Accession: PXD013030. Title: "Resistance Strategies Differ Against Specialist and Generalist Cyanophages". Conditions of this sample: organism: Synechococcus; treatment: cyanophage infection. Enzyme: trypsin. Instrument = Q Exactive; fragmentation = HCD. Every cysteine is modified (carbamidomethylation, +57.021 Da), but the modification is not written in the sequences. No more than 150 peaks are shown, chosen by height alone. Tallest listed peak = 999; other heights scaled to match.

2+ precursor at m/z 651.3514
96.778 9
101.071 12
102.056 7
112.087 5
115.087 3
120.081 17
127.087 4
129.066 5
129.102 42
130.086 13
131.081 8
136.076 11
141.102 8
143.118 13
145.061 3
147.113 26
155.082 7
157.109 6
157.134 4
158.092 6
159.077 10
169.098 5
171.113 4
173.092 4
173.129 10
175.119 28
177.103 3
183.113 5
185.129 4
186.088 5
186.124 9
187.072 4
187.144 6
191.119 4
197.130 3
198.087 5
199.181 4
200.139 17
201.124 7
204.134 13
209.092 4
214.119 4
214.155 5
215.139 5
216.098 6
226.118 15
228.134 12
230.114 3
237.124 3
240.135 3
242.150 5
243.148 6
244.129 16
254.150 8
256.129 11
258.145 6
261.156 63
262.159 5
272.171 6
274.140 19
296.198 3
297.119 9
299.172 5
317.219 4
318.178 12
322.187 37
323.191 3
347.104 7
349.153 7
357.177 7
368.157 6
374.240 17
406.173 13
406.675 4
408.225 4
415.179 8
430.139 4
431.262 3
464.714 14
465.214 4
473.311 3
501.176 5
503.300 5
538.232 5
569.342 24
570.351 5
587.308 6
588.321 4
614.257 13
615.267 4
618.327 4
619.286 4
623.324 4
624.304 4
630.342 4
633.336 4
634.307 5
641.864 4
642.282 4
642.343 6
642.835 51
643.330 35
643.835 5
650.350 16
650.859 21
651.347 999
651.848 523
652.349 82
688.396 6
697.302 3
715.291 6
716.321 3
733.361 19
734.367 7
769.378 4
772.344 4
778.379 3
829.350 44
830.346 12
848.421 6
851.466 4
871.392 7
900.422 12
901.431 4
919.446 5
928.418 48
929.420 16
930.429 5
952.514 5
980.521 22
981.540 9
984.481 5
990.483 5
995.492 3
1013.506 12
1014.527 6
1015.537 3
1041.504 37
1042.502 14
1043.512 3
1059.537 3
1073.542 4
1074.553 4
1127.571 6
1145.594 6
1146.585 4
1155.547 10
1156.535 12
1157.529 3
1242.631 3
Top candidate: RLGLEPGQEFR (95%)
Theoretical neutral mass: 1300.6888 Da
Error: -0.4 ppm
Intensity explained: 63%
Backbone bonds with an ion: 5 of 10
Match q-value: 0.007
Neutral mass: 1300.688 Da
Order taken from the database: L2-E5, P6-Q8
Assigned peaks: Imm-Q at 101.071, Imm-E at 102.056, Imm-R-NH3 at 112.087, Imm-F at 120.081, y1-H2O at 157.109, y1-NH3 at 158.092, y1 at 175.119, y2 at 322.187, y2 13C at 323.191, b5 at 569.342, y5-NH3 at 619.286, prec-H2O(2+) at 642.343, prec-NH3(2+) at 642.835, prec(2+) at 651.347, prec(2+) 13C at 651.848, prec(2+) 13C2 at 652.349, y6 at 733.361, y6 13C at 734.367, b8 at 851.466, a9 at 952.514, b9 at 980.521, b10 at 1127.571, y10 at 1145.594